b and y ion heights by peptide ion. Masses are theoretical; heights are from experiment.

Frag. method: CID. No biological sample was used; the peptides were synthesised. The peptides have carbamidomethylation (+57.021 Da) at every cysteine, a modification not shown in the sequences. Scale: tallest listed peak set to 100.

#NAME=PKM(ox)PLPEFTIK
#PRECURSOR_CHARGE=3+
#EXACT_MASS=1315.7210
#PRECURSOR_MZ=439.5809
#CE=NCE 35
147.113 ... 1 "y_1"; 226.155 ... 3 "b_2"; 260.197 ... 40 "y_2"; 292.167 ... 82 "b_5^2"; 340.694 ... 1 "b_6^2"
361.245 ... 1 "y_3"; 367.708 ... 39 "y_6^2"; 373.190 ... 3 "b_3"; 405.215 ... 4 "b_7^2"; 470.243 ... 2 "b_4"
508.313 ... 5 "y_4"; 529.273 ... 2 "b_9^2"; 546.294 ... 2 "y_9^2"; 583.327 ... 11 "b_5"; 585.815 ... 3 "b_10^2"
610.341 ... 5 "y_10^2"; 637.356 ... 4 "y_5"; 734.408 ... 100 "y_6"

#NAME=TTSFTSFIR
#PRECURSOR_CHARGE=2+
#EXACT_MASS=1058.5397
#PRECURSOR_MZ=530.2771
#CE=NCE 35
175.119 ... 11 "y_1"; 203.103 ... 25 "b_2"; 288.203 ... 5 "y_2"; 290.135 ... 1 "b_3"; 429.229 ... 5 "y_7^2"
435.271 ... 8 "y_3"; 437.203 ... 3 "b_4"; 479.753 ... 4 "y_8^2"; 522.303 ... 22 "y_4"; 538.251 ... 3 "b_5"
623.351 ... 32 "y_5"; 625.283 ... 2 "b_6"; 770.420 ... 24 "y_6"; 772.351 ... 2 "b_7"; 857.452 ... 100 "y_7"
885.435 ... 3 "b_8"

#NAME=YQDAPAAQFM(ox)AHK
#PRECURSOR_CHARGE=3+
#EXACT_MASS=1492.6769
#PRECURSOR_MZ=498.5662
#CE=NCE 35
147.113 ... 2 "y_1"; 284.172 ... 1 "y_2"; 292.129 ... 22 "b_2"; 355.209 ... 1 "y_3"; 407.156 ... 4 "b_3"
424.708 ... 1 "y_7^2"; 460.226 ... 1 "y_8^2"; 478.193 ... 4 "b_4"; 508.753 ... 12 "y_9^2"; 544.271 ... 12 "y_10^2"
601.785 ... 100 "y_11^2"; 646.283 ... 3 "b_6"; 649.313 ... 4 "y_5"; 665.814 ... 16 "y_12^2"; 674.293 ... 2 "b_12^2"
777.371 ... 2 "y_6"; 848.408 ... 1 "y_7"

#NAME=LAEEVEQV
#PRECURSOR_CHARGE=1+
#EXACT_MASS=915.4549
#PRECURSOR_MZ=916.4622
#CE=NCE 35
314.171 ... 3 "b_3"; 375.187 ... 3 "y_3"; 443.214 ... 9 "b_4"; 474.256 ... 4 "y_4"; 542.282 ... 37 "b_5"
603.298 ... 4 "y_5"; 671.325 ... 49 "b_6"; 732.341 ... 7 "y_6"; 799.383 ... 100 "b_7"